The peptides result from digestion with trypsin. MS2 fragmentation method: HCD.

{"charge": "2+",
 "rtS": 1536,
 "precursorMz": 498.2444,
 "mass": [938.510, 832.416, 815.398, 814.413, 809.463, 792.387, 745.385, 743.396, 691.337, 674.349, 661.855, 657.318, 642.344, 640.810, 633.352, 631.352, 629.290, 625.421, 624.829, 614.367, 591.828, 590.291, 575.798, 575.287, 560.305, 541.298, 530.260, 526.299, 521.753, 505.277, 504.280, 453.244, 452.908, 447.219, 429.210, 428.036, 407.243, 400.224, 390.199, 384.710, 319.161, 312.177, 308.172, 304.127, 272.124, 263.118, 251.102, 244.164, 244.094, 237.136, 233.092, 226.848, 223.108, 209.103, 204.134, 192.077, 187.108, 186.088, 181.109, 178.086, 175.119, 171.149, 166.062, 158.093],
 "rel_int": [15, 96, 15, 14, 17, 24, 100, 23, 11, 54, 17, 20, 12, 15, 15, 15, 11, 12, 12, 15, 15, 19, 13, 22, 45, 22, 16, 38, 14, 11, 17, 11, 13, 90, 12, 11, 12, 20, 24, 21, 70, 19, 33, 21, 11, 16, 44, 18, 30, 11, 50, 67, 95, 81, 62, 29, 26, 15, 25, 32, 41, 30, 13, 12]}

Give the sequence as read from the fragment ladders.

The neutral mass calculated from the precursor m/z 498.2444 and charge 2+ is 994.474 Da.

For the y series, read from the C-terminus and start from water plus a proton (19.018):
y2 204.134: +185.116 = a gap (could be G + K, in either order)
y3 319.161: +115.027 = a gap consistent with D
y4 390.199: +71.038 = A
y5 447.219: +57.020 = G
y6 560.305: +113.086 = L/I
y7 674.349: +114.044 = N
y8 745.385: +71.036 = A
y9 832.416: +87.031 = S
Interval from the last y ion to the full peptide (MH+): 163.07 = Y

Sequence with mass gaps: YSANLGA{115.027}{185.116}. Each L may be isoleucine.

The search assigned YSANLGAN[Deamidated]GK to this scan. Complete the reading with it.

- N[Deamidated]: calculated 115.027, observed 115.027
- GK: calculated 185.116, observed 185.116
Whole peptide: calculated 994.472 Da, measured 994.474.

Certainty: firm, 99%
What each peak is: 158.093 [internal-AN-CO]; 186.088 [internal-AN]; 187.108 [y2-NH3]; 204.134 [y2]; 223.108 [a2]; 233.092 [b2-H2O]; 244.094 [internal-GAN[Deamidated]]; 251.102 [b2]; 304.127 [b3-H2O]; 319.161 [y3]; 390.199 [y4]; 447.219 [y5]; 560.305 [y6]; 657.318 [y7-NH3]; 674.349 [y7]; 745.385 [y8]; 814.413 [y9-H2O]; 832.416 [y9]